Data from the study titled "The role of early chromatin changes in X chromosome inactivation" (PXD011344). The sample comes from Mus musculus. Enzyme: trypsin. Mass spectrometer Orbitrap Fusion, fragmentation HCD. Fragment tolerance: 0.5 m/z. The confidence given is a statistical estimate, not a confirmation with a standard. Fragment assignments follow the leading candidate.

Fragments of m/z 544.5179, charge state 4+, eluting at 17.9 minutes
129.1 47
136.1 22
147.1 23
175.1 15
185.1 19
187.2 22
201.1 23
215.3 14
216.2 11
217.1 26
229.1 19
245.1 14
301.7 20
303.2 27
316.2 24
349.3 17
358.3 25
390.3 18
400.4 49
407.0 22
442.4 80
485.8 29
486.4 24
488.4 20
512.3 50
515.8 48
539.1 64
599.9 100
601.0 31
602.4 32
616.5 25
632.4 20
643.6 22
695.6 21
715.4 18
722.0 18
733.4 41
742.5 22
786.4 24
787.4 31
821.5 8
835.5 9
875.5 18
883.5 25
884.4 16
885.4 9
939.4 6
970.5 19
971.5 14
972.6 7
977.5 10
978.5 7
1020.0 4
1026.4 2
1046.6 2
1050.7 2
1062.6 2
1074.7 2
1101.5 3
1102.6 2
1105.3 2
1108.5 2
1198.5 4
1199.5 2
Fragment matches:
147.1 → y1
303.2 → y2
390.3 → y3
602.4 → y5
301.7 → y5++
786.4 → y7
883.5 → y8
442.4 → y8++
970.5 → y9
485.8 → y9++
1101.5 → y10
1198.5 → y11
599.9 → y11++
400.4 → y11+++
722.0 → y13++
733.4 → b8
977.5 → b10
1074.7 → b11
695.6 → b14++
787.4 → b16++
129.1 → y1-H2O
715.4 → b8-H2O
245.1 → a3
884.4 → y8 M+1
971.5 → y9 M+1
978.5 → b10 M+1
1102.6 → y10 M+1
1199.5 → y11 M+1
Call: SKGSQGTSPFPMSPPSPDSRK
Reliability: 0.99
Chemical formula: C92H147N27O32S
Monoisotopic mass: 2174.0426 Da
Intensity explained: 52%
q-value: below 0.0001
Protein match: Liprin-beta-1 (Ppfibp1, Q8C8U0)
Position in protein: 523-543
Species: Mus musculus
Measured neutral mass: 2174.042 Da
Stretches of unproven order: S1-S8, P9-F10, P15-S16, P17-D18